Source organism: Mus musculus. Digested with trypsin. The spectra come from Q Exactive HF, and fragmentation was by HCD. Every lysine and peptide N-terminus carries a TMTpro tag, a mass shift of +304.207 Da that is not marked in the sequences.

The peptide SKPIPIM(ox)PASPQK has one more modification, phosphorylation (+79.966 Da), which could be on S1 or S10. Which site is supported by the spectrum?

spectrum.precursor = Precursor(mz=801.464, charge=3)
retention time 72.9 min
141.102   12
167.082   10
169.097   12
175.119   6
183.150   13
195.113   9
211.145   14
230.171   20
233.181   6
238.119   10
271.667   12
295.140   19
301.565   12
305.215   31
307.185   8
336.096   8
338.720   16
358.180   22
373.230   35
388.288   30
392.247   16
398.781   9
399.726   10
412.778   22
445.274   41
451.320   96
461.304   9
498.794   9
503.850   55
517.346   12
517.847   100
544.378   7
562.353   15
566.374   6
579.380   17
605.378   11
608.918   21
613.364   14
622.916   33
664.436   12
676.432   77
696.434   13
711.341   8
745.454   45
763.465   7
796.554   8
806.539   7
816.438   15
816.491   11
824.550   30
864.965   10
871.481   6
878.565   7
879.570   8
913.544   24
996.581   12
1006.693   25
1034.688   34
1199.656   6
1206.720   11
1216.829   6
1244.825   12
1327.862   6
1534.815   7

site: S10 | peptide: SKPIPIM(ox)PAS(ph)PQK. The ion evidence from b4²⁺ at 517.847, b6²⁺ at 622.916 and b4 at 1034.688 matches a modified S10 and not a modification on S1.

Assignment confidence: 99%
Labelled peaks:
mz,ion
517.847,b4²⁺
451.320,y1
676.432,y3
745.454,y4-H3PO4
373.230,y4-H3PO4²⁺
1034.688,b4
622.916,b6²⁺
305.215,cleaved tag
824.550,b2
1006.693,a4
913.544,y6-H3PO4
358.180,internal-PIM(ox)
412.778,b2²⁺
579.380,y2
392.247,b1
338.720,y3²⁺
562.353,y2-NH3
211.145,internal-PI
696.434,b7²⁺
183.150,internal-PI-CO
141.102,internal-PA-CO
1244.825,b6
169.097,internal-PA
816.491,y5-H3PO4
461.304,b3²⁺
336.096,internal-PAS(ph)
796.554,a2
806.539,b2-H2O
1327.862,b7-CH4SO
1216.829,a6
566.374,b5²⁺